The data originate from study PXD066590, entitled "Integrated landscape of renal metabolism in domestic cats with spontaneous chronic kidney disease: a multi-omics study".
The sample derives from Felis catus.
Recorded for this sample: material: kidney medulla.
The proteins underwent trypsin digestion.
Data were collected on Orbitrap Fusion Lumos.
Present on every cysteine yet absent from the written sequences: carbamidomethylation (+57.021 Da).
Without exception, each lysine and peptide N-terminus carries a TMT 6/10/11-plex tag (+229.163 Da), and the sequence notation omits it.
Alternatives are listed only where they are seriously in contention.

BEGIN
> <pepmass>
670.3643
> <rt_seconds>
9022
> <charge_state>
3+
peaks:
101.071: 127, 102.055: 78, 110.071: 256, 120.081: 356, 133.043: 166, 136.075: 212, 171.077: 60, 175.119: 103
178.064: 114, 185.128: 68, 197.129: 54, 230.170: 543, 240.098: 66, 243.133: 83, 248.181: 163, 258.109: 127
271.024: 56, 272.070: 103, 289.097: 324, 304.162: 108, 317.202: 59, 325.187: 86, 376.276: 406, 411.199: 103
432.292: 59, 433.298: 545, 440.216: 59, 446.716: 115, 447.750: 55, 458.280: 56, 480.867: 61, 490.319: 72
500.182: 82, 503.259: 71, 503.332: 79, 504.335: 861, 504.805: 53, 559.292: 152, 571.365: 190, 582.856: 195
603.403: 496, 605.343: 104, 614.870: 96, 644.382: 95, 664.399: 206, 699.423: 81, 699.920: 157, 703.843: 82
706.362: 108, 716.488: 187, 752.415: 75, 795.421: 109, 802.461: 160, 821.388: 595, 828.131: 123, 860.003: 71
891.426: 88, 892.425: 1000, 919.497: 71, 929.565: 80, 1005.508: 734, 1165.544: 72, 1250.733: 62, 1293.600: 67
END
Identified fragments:
ion	m/z
immonium Q	101.071
immonium E	102.055
immonium F	120.081
immonium C(cam)	133.043
internal AI	185.128
intact tag	230.170
internal CQ	289.097
y_1	376.276
y_2	433.298
y_3	504.335
b_3	559.292
y_4	603.403
b_4	706.362
y_5	716.488
y_12-18^2+	752.415
b_5	821.388
b_6	892.425
b_7	1005.508
b_8	1165.544
b_9	1293.600
Peptide: EEAFDAICQLVAGK
Estimated probability: 99%
Runners-up: none found
Monoisotopic mass: 2008.0705 Da; Mass error: +0.3 ppm; Share of listed intensity explained: 61%; Cleavages seen: 11 of 13; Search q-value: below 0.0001; Protein match: Tubulin polymerization-promoting protein family member 3 (TPPP3, A0ABI7W862); Organism: Felis catus; Precursor neutral mass: 2008.071 Da; Order not fixed by the main ion series: E1-A3